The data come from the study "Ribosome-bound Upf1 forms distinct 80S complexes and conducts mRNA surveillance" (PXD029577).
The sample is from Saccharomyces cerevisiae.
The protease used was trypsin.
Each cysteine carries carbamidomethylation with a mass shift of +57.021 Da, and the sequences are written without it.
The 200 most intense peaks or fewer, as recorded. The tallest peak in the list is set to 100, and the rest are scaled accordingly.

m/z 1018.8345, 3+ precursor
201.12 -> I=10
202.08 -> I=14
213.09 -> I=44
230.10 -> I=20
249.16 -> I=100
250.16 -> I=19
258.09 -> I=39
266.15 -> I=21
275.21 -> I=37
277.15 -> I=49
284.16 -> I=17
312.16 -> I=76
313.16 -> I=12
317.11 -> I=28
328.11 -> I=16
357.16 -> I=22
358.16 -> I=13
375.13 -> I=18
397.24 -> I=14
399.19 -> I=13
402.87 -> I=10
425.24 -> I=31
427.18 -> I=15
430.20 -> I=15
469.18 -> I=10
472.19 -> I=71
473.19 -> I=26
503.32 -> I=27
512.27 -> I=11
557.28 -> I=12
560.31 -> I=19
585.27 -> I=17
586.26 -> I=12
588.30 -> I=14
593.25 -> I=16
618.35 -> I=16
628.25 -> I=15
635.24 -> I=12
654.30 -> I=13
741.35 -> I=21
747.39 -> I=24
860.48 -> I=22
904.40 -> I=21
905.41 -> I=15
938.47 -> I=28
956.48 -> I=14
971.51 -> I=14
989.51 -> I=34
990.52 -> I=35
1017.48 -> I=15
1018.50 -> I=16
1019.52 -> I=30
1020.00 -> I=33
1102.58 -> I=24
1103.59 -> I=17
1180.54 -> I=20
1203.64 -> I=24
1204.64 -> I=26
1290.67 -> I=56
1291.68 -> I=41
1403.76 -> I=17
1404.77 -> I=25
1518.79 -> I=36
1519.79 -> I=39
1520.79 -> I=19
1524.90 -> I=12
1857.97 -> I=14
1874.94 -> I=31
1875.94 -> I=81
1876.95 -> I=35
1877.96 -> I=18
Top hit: YLSNDPDVIYPCVDLSTIEIEDIDKK
Confidence: 99%
PTMs: only the fixed ones | Chemical formula: C135H212N30O48S | Calculated monoisotopic mass: 3053.4791 Da | Intensity explained: 63% | Bond coverage: 14 of 25 | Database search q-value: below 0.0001 | Species: Saccharomyces cerevisiae | Observed mass: 3053.482 Da | Residues the ladder does not order: Y1-L2, S3-D5, P6-V8, I9-Y10, P11-V13, E19-I20, I23-D24
Peak assignments: 249.16 a(2)+; 250.16 a(2)+ iso1; 275.21 y(2)+; 277.15 b(2)+; 312.16 internal-PDV; 313.16 internal-PDV iso1; 317.11 internal-SND; 328.11 internal-DPD; 357.16 internal-PCV; 375.13 internal-CVD; 425.24 internal-PDVI; 427.18 internal-DPDV; 472.19 internal-PCVD; 473.19 internal-EDID; 503.32 y(4)+; 585.27 internal-PCVDL; 588.30 internal-PDVIY; 593.25 b(5)+; 618.35 y(5)+; 747.39 y(6)+; 904.40 b(8)+; 905.41 b(8)+ iso1; 971.51 y(8)-H2O+; 989.51 y(8)+; 990.52 y(8)+ iso1; 1102.58 y(9)+; 1103.59 y(9)+ iso1; 1180.54 b(10)+; 1203.64 y(10)+; 1204.64 y(10)+ iso1; 1290.67 y(11)+; 1291.68 y(11)+ iso1; 1403.76 y(12)+; 1404.77 y(12)+ iso1; 1518.79 y(13)+; 1519.79 y(13)+ iso1; 1520.79 y(13)+ iso2; 1874.94 y(16)+